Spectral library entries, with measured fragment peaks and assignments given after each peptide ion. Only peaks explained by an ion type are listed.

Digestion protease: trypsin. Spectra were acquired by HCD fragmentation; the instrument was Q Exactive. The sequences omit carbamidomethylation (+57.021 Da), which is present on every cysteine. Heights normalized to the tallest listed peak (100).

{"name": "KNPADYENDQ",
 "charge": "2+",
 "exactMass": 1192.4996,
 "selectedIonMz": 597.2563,
 "peaks": [[101.0717,28,"Q immonium"],[102.0557,29,"E immonium"],[130.0503,53,"y1-17"],[136.0763,46,"Y immonium"],[147.0767,100,"y1"],[226.1195,54,"b2-17"],[243.1458,23,"b2"],[244.0927,19,"y2-18"],[245.0775,24,"y2-17"],[262.1054,42,"y2"],[284.1251,23,"PAD internal"],[323.1717,18,"b3-17"],[394.2107,24,"b4-17"],[526.2611,45,"b5"],[689.3257,29,"b6"],[818.3690,32,"b7"],[1047.4366,23,"b9"]]}
How sure: 0.99

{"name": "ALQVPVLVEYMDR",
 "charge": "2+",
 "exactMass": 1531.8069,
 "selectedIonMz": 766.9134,
 "peaks": [[101.0715,35,"Q immonium"],[102.0555,2,"E immonium"],[136.0759,7,"Y immonium"],[157.1339,13,"a2"],[169.1338,5,"VP-28 internal"],[175.1195,11,"y1"],[185.1288,19,"b2"],[197.1286,7,"VP internal"],[200.1393,10,"QV-28 internal"],[228.1348,6,"QV internal"],[242.1496,5,"LQ internal"],[272.1360,3,"y2-18"],[285.1936,3,"a3"],[290.1469,5,"y2"],[310.2133,4,"PVL internal"],[313.1875,64,"b3"],[384.2620,3,"a4"],[409.2825,2,"VPVL internal"],[412.2555,6,"b4"],[538.3282,2,"PVLVE internal"],[561.2896,5,"y9^2"],[584.2499,5,"y4"],[713.2927,6,"y5"],[812.3620,8,"y6"],[925.4451,10,"y7"],[1024.5195,4,"y8"],[1104.5481,2,"y9-17"],[1121.5682,100,"y9"],[1220.6370,12,"y10"],[1348.6851,2,"y11"]]}
How sure: 0.99

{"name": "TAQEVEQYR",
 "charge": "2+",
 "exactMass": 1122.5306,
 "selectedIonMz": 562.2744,
 "peaks": [[101.0715,64,"Q immonium"],[102.0555,12,"E immonium"],[145.0974,92,"a2"],[158.0916,7,"y1-17"],[173.0924,49,"b2"],[175.1194,43,"y1"],[176.1206,8,"y1 isotope"],[200.1035,13,"AQ internal"],[230.1131,10,"QE-28 internal"],[240.0972,10,"QE-18 internal"],[258.1065,26,"QE internal"],[301.1512,19,"b3"],[338.1834,18,"y2"],[430.1948,14,"b4"],[466.2431,30,"y3"],[467.2263,87,"y7-18^2"],[577.2722,11,"y4-18"],[578.2548,8,"y4-17"],[595.2847,78,"y4"],[694.3530,85,"y5"],[805.3807,11,"y6-18"],[806.3657,6,"y6-17"],[823.3958,100,"y6"],[934.4311,39,"y7-17"],[951.4542,67,"y7"]]}
How sure: 0.99

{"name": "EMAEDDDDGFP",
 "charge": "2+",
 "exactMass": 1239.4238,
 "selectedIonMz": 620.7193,
 "peaks": [[102.0556,3,"a1"],[116.0711,100,"y1"],[120.0812,59,"F immonium"],[201.0872,7,"AE internal"],[231.0610,2,"DD internal"],[233.0956,4,"a2"],[243.0792,2,"b2-18"],[261.0907,4,"b2"],[263.1392,3,"y2"],[314.1171,4,"b3-18"],[316.1147,3,"AED internal"],[332.1253,3,"b3"],[346.0886,2,"DDD internal"],[431.1394,2,"AEDD internal"],[461.1135,2,"DDDD internal"],[806.2402,2,"b7"],[978.2840,2,"b9"]]}
How sure: 0.95

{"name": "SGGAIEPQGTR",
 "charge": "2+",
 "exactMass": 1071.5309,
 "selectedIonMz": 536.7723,
 "peaks": [[101.0715,6,"Q immonium"],[102.0554,5,"E immonium"],[145.0609,11,"b2"],[157.1335,8,"AI-28 internal"],[158.0923,5,"y1-17"],[175.1193,24,"y1"],[185.1290,7,"AI internal"],[186.0875,4,"QG internal"],[202.0825,50,"b3"],[215.1394,4,"IE-28 internal"],[242.1505,5,"GAI internal"],[243.1348,6,"IE internal"],[245.1249,20,"a4"],[255.1094,6,"b4-18"],[273.1196,44,"b4"],[279.6541,8,"y5^2"],[333.1888,6,"y3"],[358.2100,10,"a5"],[386.2044,9,"b5"],[541.2750,4,"y5-17"],[558.3005,100,"y5"],[669.3326,9,"y6-18"],[687.3427,61,"y6"],[800.4274,46,"y7"],[928.4901,6,"y9"]]}
How sure: 0.99